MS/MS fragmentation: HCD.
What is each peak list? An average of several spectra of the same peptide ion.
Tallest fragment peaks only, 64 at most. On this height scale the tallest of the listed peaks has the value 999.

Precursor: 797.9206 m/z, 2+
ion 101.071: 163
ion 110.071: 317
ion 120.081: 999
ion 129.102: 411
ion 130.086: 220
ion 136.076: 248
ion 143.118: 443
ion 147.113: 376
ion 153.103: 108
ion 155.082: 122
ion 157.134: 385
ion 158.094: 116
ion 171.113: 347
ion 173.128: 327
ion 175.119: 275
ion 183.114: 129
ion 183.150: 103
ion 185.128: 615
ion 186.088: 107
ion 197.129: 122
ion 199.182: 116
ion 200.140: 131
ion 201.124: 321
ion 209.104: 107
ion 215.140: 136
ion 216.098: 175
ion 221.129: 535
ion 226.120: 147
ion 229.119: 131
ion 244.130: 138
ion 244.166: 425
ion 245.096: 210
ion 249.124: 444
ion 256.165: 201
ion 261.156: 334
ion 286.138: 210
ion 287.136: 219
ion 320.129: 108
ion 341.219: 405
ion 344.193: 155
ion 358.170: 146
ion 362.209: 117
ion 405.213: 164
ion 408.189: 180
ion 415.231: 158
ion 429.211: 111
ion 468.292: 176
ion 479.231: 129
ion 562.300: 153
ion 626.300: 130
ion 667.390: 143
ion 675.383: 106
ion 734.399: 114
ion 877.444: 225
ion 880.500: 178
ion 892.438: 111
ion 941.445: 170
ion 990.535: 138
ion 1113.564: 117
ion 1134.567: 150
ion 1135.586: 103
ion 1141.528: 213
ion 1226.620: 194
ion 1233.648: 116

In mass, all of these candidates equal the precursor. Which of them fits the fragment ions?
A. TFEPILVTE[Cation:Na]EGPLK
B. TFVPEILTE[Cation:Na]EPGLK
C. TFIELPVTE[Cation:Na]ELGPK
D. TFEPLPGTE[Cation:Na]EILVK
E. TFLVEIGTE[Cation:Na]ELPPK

The peptide is TFLVEIGTE[Cation:Na]ELPPK (E). Matched b and y ions by option: 2 for A, 2 for B, 5 for C, 2 for D and 7 for E.

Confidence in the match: high
Ions assigned: 147.113 y1 | 244.166 y2 | 341.219 y3 | 892.438 y8 | 1134.567 y10 | 249.124 b2 | 362.209 b3 | 129.102 y1-H2O | 130.086 y1-NH3 | 221.129 a2 | 120.081 imm(F) | 1135.586 y10 iso1